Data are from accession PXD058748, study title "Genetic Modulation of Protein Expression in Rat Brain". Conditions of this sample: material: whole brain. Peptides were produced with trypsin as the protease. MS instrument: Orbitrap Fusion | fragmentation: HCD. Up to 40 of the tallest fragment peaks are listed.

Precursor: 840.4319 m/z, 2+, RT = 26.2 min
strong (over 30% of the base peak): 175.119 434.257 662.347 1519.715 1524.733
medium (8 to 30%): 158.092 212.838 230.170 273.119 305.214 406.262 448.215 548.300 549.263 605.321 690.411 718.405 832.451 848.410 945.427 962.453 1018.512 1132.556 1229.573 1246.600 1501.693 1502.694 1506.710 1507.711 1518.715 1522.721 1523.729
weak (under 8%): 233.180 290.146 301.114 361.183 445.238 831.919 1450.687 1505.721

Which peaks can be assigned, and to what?
  175.119 y1
  290.146 y2
  361.183 y3
  448.215 y4
  549.263 y5
  662.347 y6
  848.410 y8
  962.453 y9
  1132.556 y11
  1246.600 y12
  434.257 b1
  548.300 b2
  605.321 b3
  718.405 b4
  832.451 b5
  1018.512 b7
  158.092 y1-NH3
  273.119 y2-NH3
  945.427 y9-NH3
  1229.573 y12-NH3
  406.262 a1
  690.411 a4
  831.919 precursor-NH3++
  301.114 internal NGE
  305.214 whole tag

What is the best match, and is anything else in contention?
1) (+304.21)-ENGINGELTSADR - near certain, 99%

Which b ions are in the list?
b1, b2, b3, b4, b5 and b7.